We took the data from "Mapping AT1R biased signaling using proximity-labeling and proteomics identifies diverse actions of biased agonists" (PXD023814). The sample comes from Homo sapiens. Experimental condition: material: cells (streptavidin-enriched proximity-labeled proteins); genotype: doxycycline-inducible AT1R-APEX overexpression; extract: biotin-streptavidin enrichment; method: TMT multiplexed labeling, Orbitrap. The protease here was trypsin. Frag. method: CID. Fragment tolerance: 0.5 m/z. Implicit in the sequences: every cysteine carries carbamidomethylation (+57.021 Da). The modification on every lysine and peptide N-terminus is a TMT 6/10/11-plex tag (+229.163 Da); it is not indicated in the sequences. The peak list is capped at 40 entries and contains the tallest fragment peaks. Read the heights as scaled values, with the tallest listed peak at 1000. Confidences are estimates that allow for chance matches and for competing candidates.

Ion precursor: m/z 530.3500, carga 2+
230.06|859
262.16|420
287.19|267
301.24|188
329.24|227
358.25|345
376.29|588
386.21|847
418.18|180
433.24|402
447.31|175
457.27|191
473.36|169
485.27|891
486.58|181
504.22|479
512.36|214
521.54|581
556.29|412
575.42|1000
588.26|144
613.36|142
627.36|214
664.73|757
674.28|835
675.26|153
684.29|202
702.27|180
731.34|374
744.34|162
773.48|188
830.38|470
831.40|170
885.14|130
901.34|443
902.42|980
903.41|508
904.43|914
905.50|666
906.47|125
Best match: GVVAAGK
Est. probability: 99%
Next best: none
Calculated monoisotopic mass: 1058.6854 Da
Intensity explained: 46%
Backbone bonds with an ion: 6 of 6
Source protein: MAGUK p55 subfamily member 2 (MPP2, Q14168)
Protein's organism: Homo sapiens
Observed mass: 1058.685 Da
Matched peaks:
m/z 287.19: b1
m/z 358.25: a2
m/z 376.29: y1
m/z 386.21: b2
m/z 433.24: y2
m/z 457.27: a3
m/z 485.27: b3
m/z 504.22: y3
m/z 521.54: parent-H2O++
m/z 556.29: b4
m/z 575.42: y4
m/z 627.36: b5
m/z 674.28: y5
m/z 675.26: y5 iso1
m/z 684.29: b6
m/z 773.48: y6